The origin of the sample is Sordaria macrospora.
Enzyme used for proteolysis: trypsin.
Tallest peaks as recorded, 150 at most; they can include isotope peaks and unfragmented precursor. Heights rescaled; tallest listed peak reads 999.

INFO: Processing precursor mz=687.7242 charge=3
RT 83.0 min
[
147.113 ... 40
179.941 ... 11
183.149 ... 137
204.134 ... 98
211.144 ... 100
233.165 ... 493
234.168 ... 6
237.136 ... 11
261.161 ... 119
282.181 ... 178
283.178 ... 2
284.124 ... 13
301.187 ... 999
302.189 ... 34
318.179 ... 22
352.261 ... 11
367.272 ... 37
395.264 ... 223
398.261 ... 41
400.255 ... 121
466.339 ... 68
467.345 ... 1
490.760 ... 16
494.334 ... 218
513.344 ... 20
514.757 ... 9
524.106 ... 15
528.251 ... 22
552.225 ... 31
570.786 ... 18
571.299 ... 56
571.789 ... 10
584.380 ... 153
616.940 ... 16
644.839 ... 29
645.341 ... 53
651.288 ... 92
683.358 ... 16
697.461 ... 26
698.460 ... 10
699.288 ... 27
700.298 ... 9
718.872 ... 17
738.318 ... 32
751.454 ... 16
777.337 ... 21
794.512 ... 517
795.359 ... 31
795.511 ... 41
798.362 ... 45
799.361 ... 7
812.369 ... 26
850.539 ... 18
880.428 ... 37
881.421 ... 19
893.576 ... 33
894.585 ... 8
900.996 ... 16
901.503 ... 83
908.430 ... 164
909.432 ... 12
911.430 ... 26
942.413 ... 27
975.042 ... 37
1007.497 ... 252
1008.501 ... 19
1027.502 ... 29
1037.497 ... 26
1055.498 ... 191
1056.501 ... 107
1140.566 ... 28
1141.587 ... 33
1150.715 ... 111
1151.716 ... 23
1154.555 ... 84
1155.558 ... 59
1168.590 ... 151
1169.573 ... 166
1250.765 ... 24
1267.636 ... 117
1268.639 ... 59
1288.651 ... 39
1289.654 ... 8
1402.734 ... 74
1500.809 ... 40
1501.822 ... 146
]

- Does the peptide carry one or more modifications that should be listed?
  None.

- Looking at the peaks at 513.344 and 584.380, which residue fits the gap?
  The residue matching the gap of 71.036 is alanine (A), residue mass 71.037.

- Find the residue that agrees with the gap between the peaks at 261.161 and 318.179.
  The gap amounts to 57.018; the matching residue is glycine (G) at residue mass 57.021.

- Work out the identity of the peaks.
  y1 147.113, y2 204.134, y3 301.187, y4 400.255, y5 513.344, y6 584.380, y7 697.461, y8 794.512, y9 893.576, y12 1150.715, y18++ 900.996, b2 261.161, b3 318.179, b7 812.369, b8 911.430, b10 1055.498, b10++ 528.251, b11 1168.590, b12 1267.636, y3-H2O 283.178, b10-H2O 1037.497, a2 233.165, a10 1027.502, PL-CO internal 183.149, PL internal 211.144, HV internal 237.136, PLA internal 282.181, GPE internal 284.124, PLAL internal 395.264, PLALV internal 494.334, a2 M+1 234.168, y3 M+1 302.189, y7 M+1 698.460, y8 M+1 795.511, y9 M+1 894.585, b10 M+1 1056.501, y12 M+1 1151.716, b12 M+1 1268.639

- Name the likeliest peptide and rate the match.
    IFGPEMHVSGIVPLALVPGK	0.99